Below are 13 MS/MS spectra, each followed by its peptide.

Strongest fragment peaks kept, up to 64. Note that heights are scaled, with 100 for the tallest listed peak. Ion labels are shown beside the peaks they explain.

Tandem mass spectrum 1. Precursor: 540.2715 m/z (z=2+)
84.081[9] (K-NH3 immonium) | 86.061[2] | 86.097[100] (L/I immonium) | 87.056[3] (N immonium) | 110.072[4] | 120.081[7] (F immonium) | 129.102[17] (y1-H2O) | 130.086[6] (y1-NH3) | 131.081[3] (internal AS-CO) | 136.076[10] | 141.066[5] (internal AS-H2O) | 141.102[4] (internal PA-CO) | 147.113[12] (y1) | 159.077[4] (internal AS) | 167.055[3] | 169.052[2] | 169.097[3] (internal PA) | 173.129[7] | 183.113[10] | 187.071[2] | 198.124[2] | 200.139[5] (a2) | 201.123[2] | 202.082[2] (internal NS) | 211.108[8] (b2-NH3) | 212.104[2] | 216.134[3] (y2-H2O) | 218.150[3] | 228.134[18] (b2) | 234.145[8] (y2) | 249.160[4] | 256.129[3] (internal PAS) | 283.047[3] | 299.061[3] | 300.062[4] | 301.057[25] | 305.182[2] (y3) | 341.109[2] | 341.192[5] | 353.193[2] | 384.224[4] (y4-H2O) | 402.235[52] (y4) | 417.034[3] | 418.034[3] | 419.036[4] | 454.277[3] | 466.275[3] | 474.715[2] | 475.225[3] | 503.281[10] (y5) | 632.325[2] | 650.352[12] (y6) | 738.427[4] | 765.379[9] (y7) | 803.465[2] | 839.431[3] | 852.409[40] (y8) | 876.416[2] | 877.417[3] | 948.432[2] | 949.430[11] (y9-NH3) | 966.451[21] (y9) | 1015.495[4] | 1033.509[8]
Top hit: INSDFTPASK
Reliability: 0.99
Molecular formula: C47H74N12O17 | Calculated monoisotopic mass: 1078.5295 Da | Mass error: -1.0 ppm

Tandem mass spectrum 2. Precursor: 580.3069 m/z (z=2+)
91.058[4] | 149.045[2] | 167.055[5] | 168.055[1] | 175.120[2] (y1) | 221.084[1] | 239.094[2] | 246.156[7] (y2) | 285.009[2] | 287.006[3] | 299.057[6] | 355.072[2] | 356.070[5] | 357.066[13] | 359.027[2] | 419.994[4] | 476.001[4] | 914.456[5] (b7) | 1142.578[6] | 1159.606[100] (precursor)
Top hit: KLREEEEAR
Reliability: 0.90
Molecular formula: C47H82N16O18 | Calculated monoisotopic mass: 1158.5993 Da | Mass error: -0.0 ppm

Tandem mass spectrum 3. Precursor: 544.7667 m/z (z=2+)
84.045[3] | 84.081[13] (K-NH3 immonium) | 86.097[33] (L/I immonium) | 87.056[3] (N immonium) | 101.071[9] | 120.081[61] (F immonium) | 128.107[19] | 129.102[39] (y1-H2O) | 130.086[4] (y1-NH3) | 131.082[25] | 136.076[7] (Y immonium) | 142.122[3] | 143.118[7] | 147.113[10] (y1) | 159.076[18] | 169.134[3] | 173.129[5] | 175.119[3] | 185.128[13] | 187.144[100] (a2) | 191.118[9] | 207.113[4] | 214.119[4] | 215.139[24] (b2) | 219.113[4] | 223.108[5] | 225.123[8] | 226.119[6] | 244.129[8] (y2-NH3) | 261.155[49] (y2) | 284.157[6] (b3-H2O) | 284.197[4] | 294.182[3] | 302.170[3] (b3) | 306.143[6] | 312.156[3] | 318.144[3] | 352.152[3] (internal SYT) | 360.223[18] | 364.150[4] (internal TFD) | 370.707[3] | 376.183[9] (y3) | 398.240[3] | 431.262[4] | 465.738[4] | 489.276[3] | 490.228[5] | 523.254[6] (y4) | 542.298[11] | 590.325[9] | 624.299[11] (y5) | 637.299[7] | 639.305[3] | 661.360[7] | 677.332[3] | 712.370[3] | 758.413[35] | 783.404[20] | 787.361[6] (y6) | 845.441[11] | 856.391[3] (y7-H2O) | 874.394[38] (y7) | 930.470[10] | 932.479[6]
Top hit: TLSYTFDNK
Reliability: 0.99
Molecular formula: C49H73N11O17 | Calculated monoisotopic mass: 1087.5186 Da | Mass error: +0.2 ppm

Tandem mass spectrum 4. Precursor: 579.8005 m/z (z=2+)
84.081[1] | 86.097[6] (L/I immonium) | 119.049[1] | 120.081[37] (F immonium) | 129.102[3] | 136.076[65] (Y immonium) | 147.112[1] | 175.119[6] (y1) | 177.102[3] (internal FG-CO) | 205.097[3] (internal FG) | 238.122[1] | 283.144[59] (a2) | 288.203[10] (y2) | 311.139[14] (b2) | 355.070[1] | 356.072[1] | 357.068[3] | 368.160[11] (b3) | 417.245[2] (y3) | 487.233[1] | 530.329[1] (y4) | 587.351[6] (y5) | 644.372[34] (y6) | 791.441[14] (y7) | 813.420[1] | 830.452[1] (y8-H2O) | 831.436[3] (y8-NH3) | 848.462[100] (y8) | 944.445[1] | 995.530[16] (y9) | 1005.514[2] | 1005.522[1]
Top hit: YFGFGGIELR
Reliability: 0.99
Molecular formula: C56H79N13O14 | Calculated monoisotopic mass: 1157.5869 Da | Mass error: -0.4 ppm

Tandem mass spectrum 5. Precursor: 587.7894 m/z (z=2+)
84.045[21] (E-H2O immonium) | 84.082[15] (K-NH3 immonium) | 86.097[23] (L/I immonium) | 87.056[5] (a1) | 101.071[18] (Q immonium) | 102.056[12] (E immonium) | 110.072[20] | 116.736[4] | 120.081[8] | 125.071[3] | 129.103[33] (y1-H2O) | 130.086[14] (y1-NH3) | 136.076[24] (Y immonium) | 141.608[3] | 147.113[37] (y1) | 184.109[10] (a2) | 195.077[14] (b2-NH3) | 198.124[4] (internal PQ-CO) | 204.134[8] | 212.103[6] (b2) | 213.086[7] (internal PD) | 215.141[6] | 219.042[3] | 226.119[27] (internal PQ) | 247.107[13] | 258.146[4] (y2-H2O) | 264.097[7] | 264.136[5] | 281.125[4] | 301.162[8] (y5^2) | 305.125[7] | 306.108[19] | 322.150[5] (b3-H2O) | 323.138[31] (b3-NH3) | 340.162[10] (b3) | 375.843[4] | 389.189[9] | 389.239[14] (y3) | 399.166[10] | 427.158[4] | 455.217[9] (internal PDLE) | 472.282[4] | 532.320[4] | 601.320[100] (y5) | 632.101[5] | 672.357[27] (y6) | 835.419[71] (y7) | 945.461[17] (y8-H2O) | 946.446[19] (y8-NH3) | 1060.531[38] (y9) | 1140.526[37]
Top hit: NPQYAPDLEK
Reliability: 0.99
Molecular formula: C52H79N13O18 | Calculated monoisotopic mass: 1173.5666 Da | Mass error: -2.0 ppm

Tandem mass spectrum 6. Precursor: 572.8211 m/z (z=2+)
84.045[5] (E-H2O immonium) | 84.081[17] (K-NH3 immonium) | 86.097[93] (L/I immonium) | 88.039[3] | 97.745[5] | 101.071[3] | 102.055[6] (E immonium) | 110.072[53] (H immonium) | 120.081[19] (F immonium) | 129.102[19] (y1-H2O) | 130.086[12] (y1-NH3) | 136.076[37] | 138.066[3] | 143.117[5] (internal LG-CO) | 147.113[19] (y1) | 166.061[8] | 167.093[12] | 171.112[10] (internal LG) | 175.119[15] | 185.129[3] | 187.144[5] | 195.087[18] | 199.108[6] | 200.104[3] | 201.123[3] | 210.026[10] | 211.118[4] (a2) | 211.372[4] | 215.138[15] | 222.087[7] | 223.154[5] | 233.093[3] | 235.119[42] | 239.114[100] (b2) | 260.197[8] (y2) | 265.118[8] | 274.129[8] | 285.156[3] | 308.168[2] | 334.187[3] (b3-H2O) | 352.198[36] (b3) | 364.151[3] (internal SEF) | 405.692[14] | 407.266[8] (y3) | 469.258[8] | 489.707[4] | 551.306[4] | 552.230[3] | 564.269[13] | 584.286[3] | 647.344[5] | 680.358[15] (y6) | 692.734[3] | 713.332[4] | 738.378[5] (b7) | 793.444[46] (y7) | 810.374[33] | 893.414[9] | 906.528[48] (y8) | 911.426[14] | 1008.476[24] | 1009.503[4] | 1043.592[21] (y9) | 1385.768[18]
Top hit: THILGSEFLK
Reliability: 0.99
Molecular formula: C53H85N13O15 | Calculated monoisotopic mass: 1143.6288 Da | Mass error: -1.0 ppm

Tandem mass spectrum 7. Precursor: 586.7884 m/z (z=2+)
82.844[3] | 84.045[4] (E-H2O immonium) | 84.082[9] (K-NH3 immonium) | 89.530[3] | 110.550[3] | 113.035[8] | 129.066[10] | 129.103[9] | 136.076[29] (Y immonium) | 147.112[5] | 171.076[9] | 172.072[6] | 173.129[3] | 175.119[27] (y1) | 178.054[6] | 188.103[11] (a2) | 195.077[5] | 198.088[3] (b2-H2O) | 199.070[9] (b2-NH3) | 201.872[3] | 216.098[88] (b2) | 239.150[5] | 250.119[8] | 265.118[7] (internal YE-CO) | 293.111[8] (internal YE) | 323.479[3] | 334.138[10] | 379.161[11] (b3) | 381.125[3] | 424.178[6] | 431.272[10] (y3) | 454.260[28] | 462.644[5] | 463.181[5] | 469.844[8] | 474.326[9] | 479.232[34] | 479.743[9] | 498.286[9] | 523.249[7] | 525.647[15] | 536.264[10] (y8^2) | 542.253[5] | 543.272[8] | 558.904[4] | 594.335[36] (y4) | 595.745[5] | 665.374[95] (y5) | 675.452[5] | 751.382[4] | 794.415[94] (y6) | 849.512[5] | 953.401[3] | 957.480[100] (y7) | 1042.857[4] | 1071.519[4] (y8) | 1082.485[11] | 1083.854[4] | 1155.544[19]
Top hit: TNYEAYQKR
Reliability: 0.99
Molecular formula: C51H77N15O17 | Calculated monoisotopic mass: 1171.5622 Da | Mass error: +0.1 ppm

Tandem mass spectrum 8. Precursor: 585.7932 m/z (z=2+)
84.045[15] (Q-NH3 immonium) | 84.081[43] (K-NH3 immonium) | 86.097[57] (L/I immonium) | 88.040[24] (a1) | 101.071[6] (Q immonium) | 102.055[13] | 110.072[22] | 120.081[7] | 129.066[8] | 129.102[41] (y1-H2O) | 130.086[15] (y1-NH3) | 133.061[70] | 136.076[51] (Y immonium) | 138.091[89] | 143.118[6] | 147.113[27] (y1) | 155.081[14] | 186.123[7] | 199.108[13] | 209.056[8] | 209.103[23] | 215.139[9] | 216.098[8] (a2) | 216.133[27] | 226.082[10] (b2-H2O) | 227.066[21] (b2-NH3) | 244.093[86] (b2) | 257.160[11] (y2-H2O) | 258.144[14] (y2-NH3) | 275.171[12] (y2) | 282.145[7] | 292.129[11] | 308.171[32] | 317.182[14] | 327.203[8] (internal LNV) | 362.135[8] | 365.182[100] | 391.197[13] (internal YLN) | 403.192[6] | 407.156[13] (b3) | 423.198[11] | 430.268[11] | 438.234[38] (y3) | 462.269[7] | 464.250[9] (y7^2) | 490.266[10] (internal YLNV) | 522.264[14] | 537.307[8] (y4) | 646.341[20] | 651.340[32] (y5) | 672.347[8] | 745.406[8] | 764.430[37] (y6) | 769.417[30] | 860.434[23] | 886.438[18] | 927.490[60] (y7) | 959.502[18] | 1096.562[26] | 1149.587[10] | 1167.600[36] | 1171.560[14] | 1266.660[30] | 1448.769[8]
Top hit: DQYLNVYQK
Reliability: 0.99
Molecular formula: C53H79N13O17 | Calculated monoisotopic mass: 1169.5717 Da | Mass error: +0.1 ppm

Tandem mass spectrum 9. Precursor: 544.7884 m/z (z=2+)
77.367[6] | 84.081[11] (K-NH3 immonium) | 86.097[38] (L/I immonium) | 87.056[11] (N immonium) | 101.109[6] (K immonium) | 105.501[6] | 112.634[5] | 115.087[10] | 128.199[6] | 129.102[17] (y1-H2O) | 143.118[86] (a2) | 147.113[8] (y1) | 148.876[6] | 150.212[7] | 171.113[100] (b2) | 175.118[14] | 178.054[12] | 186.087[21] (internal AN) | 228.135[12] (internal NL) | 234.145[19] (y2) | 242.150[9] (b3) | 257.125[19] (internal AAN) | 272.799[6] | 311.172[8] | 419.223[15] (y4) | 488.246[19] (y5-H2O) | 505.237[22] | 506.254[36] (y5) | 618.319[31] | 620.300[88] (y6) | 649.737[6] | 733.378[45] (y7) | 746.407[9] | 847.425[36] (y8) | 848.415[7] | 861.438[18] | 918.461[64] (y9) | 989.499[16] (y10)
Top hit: VAANLNSGQSK
Reliability: 0.99
Molecular formula: C44H77N15O17 | Calculated monoisotopic mass: 1087.5622 Da | Mass error: +0.1 ppm

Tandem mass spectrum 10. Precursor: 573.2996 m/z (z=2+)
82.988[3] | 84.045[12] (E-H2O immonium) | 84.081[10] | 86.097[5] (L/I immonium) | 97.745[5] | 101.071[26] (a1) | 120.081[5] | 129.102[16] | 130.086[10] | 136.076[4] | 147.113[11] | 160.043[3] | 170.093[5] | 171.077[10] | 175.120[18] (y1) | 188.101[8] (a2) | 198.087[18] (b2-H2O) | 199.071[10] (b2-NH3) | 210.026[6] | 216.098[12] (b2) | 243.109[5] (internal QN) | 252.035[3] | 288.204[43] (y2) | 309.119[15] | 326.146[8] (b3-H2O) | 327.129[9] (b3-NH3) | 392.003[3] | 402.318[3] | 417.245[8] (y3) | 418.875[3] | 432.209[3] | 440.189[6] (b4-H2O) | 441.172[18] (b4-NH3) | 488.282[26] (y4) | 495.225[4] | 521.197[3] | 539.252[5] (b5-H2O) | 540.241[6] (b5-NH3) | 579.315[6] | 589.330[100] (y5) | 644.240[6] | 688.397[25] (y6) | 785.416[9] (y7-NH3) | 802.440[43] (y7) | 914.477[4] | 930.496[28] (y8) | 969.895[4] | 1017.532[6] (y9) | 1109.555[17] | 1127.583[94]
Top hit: QSQNVTAEIR
Reliability: 0.99
Molecular formula: C46H80N16O18 | Calculated monoisotopic mass: 1144.5836 Da | Mass error: +0.9 ppm

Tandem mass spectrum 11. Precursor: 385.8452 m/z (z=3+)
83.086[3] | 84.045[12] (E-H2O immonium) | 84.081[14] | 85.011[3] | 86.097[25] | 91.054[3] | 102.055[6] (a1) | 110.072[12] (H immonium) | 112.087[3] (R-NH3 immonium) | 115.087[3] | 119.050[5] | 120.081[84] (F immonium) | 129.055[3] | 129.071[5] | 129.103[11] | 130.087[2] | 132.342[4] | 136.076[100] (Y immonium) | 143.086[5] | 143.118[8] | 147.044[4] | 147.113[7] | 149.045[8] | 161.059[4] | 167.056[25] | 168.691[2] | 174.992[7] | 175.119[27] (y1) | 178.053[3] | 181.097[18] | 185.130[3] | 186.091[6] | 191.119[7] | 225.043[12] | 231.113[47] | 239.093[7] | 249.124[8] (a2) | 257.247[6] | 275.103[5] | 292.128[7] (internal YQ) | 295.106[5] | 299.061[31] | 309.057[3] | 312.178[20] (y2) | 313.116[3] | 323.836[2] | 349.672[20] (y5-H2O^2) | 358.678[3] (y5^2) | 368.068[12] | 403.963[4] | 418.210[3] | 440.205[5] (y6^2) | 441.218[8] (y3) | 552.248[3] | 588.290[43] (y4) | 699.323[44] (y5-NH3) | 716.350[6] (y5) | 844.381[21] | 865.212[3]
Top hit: EFYQFEHR
Reliability: 0.99
Molecular formula: C54H70N14O15 | Calculated monoisotopic mass: 1154.5145 Da | Mass error: -0.6 ppm

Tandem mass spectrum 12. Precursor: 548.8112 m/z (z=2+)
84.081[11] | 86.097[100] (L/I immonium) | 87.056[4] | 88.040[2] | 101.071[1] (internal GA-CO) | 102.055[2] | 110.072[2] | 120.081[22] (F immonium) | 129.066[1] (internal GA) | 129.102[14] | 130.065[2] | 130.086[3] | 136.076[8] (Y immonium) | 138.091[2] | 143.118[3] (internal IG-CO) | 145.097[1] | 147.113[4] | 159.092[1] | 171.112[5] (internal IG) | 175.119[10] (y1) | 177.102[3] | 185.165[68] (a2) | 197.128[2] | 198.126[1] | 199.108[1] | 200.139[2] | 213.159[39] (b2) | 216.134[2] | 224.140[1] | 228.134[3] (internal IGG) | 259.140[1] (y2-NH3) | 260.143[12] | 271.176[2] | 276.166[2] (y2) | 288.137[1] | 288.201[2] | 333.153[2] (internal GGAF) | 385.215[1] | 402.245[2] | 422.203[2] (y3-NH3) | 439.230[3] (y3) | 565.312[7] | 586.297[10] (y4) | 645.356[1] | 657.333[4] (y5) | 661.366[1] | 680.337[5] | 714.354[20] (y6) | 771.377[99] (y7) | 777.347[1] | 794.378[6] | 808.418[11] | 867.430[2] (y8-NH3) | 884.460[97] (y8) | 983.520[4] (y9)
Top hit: LVIGGAFYTR
Reliability: 0.99
Molecular formula: C52H81N13O13 | Calculated monoisotopic mass: 1095.6077 Da | Mass error: +0.2 ppm

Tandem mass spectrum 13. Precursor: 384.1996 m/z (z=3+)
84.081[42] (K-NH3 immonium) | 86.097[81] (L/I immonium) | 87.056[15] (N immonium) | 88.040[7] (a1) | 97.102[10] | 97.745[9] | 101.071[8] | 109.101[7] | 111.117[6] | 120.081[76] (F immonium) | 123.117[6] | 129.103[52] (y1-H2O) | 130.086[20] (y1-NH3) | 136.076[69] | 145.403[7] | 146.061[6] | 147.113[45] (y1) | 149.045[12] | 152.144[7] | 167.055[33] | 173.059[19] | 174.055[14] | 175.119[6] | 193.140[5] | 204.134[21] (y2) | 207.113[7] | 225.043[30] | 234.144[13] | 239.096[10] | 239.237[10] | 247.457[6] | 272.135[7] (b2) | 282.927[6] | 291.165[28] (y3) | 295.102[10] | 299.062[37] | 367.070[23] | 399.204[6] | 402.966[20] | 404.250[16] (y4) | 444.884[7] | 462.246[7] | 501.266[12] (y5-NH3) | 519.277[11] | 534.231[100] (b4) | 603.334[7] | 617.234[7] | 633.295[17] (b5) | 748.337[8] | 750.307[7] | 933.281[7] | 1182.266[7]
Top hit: DRFDVNISGK
Reliability: 0.99
Molecular formula: C49H79N15O17 | Calculated monoisotopic mass: 1149.5778 Da | Mass error: -0.8 ppm

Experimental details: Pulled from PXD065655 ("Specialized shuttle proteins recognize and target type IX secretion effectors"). In terms of species, the sample is from Flavobacterium johnsoniae. Proteolysis: trypsin. Acquired on Q Exactive Plus. Multiply charged fragments may be listed at their singly charged m/z, since the data were charge-deconvoluted.